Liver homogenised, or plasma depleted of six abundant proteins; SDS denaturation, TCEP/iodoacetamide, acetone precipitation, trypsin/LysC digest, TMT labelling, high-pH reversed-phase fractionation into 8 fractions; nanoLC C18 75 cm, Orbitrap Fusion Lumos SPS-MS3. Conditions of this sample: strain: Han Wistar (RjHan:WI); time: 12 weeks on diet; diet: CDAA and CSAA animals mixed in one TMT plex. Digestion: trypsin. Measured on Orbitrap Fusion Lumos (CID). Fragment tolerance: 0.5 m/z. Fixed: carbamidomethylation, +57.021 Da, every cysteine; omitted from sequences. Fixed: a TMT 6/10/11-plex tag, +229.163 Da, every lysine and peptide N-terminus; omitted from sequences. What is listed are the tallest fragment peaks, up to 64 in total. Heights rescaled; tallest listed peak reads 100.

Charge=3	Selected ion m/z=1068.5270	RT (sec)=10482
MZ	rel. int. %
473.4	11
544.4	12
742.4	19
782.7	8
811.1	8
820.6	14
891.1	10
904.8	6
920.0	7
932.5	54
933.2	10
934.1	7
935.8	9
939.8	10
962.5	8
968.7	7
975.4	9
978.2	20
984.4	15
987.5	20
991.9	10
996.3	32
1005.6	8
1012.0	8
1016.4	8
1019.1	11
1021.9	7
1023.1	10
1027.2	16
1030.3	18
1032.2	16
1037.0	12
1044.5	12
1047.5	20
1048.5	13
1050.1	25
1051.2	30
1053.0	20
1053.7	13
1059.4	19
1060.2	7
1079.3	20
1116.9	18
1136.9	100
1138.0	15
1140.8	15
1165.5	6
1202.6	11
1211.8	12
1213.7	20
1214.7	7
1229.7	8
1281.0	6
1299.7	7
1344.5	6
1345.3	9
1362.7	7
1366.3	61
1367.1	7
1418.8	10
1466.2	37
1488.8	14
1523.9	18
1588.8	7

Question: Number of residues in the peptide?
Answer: Residue count: 27.

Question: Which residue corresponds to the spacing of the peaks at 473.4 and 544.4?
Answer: The match is alanine (A): gap 71.0, residue mass 71.0.

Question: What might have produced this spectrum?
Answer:
1. GADAVVQVEDTELIRESDDGTEELEVR - secure

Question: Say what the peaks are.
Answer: 932.5 y8; 1047.5 y9; 996.3 y17^2; 1053.7 y18^2; 1281.0 y22^2; 1366.3 y24^2; 473.4 b3; 544.4 b4; 742.4 b6; 1213.7 b10; 978.2 b16^2; 1021.9 b17^2; 1079.3 b18^2; 1136.9 b19^2; 1165.5 b20^2; 1344.5 b23^2; 1466.2 b25^2; 1048.5 y9 M+1; 1214.7 b10 M+1

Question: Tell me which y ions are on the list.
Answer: y8, y9, y17, y18, y22 and y24.

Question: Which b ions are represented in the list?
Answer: b3, b4, b6, b10, b16, b17, b18, b19, b20, b23 and b25.

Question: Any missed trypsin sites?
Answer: Missed after R15; count 1.